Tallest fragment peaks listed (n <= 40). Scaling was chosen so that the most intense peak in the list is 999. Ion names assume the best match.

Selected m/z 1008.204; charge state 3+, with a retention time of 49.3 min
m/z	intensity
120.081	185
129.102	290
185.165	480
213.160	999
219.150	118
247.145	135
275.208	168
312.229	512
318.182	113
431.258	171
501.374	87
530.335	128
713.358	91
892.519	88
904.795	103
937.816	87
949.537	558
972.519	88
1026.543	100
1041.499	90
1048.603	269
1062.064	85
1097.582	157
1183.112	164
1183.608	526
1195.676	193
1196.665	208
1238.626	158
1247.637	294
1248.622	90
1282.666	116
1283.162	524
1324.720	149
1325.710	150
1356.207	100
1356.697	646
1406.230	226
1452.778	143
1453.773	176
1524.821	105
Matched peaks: 213.160: b2; 949.537: y8; 312.229: b3; 185.165: a2; 129.102: y1-H2O; 1048.603: y9; 1195.676: y10; 120.081: imm F; 1453.773: y13 M+1; 275.208: y2; 1183.112: y23²⁺; 1238.626: y24-NH3²⁺; 1324.720: y11; 1452.778: y13; 247.145: VF internal; 530.335: b5; 219.150: VF-CO internal; 1282.666: y25²⁺; 318.182: VFA internal; 972.519: b10; 892.519: y7; 501.374: y4
Best candidate: VLVFAQGDAAKAAQEAGAEFVGFEDLIKK (almost certain)
Chemical formula: C138H216N34O42 | Matched intensity: 59% | Backbone bonds with an ion: 14 of 28

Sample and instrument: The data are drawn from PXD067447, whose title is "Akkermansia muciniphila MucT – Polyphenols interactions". In terms of species, the sample is from Akkermansia muciniphila ATCC BAA-835. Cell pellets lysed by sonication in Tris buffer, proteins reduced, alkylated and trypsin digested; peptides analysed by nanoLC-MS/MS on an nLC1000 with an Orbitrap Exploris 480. Sample details: strain: MucT (ATCC BAA-835); material: cells; medium: basal medium; treatment: vehicle control; time: 12 h. Proteolysis: trypsin. Instrument: Orbitrap Exploris 480; fragmentation: HCD.